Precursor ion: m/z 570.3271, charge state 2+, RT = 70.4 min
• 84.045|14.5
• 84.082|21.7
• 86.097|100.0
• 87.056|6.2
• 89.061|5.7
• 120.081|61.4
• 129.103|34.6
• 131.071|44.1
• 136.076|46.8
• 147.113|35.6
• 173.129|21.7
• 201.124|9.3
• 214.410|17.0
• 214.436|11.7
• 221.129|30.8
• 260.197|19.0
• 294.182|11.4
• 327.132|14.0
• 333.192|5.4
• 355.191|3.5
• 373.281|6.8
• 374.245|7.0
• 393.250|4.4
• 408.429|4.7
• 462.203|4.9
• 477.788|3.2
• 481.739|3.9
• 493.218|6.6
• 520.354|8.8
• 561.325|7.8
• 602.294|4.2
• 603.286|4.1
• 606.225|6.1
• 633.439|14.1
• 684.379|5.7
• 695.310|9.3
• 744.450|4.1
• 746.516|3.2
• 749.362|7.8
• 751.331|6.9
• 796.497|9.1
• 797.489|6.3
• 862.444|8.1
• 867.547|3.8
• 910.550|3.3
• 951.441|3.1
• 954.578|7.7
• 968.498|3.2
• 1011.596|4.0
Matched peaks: 147.113 is y1 | 260.197 is y2 | 373.281 is y3 | 520.354 is y4 | 633.439 is y5 | 796.497 is y6 | 867.547 is y7 | 954.578 is y8 | 477.788 is y8^2 | 1011.596 is y9 | 129.103 is y1-18 | 327.132 is b4-17 | 602.294 is b6-18 | 603.286 is b6-17 | 749.362 is b7-18 | 862.444 is b8-18 | 561.325 is precursor-18^2 | 374.245 is internal LFL | 84.045 is imm. Q-17 | 84.082 is imm. K-17 | 86.097 is imm. L/I | 120.081 is imm. F | 136.076 is imm. Y
Peptide call: QGSAYLFLLK 99%
Chemical formula: C55H86N12O14
Bonds covered: 9 of 9
Order not shown by the fragments: none

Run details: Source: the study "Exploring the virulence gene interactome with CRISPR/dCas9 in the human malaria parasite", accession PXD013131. The sample analysed here came from Plasmodium falciparum 3D7. Recorded for this sample: strain: 3D7. Protease: trypsin. Setup: Q Exactive HF-X, HCD.